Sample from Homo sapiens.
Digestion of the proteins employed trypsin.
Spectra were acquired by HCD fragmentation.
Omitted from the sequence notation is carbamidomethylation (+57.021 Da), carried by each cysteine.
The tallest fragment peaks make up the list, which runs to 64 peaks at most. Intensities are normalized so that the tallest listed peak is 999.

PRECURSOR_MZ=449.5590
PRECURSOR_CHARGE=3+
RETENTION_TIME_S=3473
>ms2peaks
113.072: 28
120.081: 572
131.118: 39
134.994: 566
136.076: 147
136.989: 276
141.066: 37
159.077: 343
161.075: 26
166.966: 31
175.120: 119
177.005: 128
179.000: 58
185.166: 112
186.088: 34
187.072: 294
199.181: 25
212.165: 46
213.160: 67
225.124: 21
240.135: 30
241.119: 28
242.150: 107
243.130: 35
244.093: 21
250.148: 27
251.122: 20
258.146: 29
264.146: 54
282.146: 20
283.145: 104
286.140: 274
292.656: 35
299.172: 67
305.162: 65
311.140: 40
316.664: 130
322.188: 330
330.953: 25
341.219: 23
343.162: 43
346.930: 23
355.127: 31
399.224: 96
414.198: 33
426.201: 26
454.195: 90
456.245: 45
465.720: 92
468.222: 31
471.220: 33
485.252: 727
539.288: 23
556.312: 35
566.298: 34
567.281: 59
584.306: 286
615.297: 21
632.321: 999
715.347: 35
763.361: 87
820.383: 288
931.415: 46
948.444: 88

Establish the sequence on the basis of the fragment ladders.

The precursor appears at m/z 449.5590 with charge 3+; its neutral mass is 1345.655 Da.

The y series is read from the C-terminus and starts from water plus a proton (19.018):
y1 175.120: +156.102 = R
y2 322.188: +147.068 = F
y3 485.252: +163.064 = Y
y4 632.321: +147.069 = F
y5 763.361: +131.040 = M
y6 820.383: +57.022 = G
y7 948.444: +128.061 = Q
What remains between the final y ion and the whole peptide (MH+)? 398.22 = an open gap

Reading the b ions from the N-terminus, with a proton (1.007) as the start:
b ion 187.072: +186.065 = a gap that could be W, or A + D, or E + G
b ion 286.140: +99.068 = V
b ion 399.224: +113.084 = L/I
b ion 584.306: +185.082 = a gap that could be A + N, or G + Q
b ion 715.347: +131.041 = M

So far the sequence reads <gap 186.065>VLQGMFYFR, with masses in place of the unread parts. L = Leu or Ile.

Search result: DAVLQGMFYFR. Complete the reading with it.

Gap 186.065 -> DA (186.064)
Calculated mass 1345.649 Da; observed 1345.655 Da.

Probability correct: 99%
Fragment annotation: 175.12: y1 | 322.19: y2 | 485.25: y3 | 243.13: y3++ | 632.32: y4 | 316.66: y4++ | 763.36: y5 | 820.38: y6 | 948.44: y7 | 187.07: b2 | 286.14: b3 | 399.22: b4 | 584.31: b6 | 715.35: b7 | 305.16: y2-NH3 | 468.22: y3-NH3 | 615.30: y4-NH3 | 931.42: y7-NH3 | 566.30: b6-H2O | 567.28: b6-NH3 | 159.08: a2 | 258.15: a3 | 556.31: a6 | 185.17: int. VL-CO | 186.09: int. QG | 213.16: int. VL | 242.15: int. LQ | 283.15: int. FY-CO | 299.17: int. LQG | 311.14: int. FY | 341.22: int. VLQ | 120.08: imm. F | 136.08: imm. Y